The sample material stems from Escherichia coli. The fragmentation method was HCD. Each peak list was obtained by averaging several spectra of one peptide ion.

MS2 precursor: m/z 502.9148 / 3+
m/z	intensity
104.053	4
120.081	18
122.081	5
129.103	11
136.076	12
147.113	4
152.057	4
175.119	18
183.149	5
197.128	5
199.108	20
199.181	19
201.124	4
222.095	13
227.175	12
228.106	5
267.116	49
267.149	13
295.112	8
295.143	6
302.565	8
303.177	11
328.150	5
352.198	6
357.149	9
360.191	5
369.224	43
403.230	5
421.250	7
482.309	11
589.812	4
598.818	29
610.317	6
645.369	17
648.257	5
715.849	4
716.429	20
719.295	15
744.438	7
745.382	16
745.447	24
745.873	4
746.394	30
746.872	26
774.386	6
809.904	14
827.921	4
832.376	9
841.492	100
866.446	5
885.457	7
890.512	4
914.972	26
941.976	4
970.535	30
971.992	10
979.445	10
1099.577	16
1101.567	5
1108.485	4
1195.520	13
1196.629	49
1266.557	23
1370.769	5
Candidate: M(+15.99)YPEEPVYLPPR
Chance of being right: 99%
Modified residues: oxidation on M1; Molecular formula: C70H103N15O20S; Theoretical neutral mass: 1505.7225 Da; Explained intensity: 40%; Protein match: NADH-quinone oxidoreductase subunit I (nuoI, P0AFD6); Residues: 32-43; Taxon: Escherichia coli; Residues whose order the peaks leave open: M1-Y2
Fragment assignments:
| m/z | ion |
|---|---|
| 841.49 | y7 |
| 1196.63 | y10 |
| 369.22 | y3 |
| 970.54 | y8 |
| 598.82 | y10++ |
| 175.12 | y1 |
| 645.37 | y5 |
| 1099.58 | y9 |
| 136.08 | Imm-Y |
| 482.31 | y4 |
| 744.44 | y6 |
| 421.25 | y7++ |
| 352.20 | y3-NH3 |
| 360.19 | int. PVY |
| 104.05 | Imm-M |
| 589.81 | y10-H2O++ |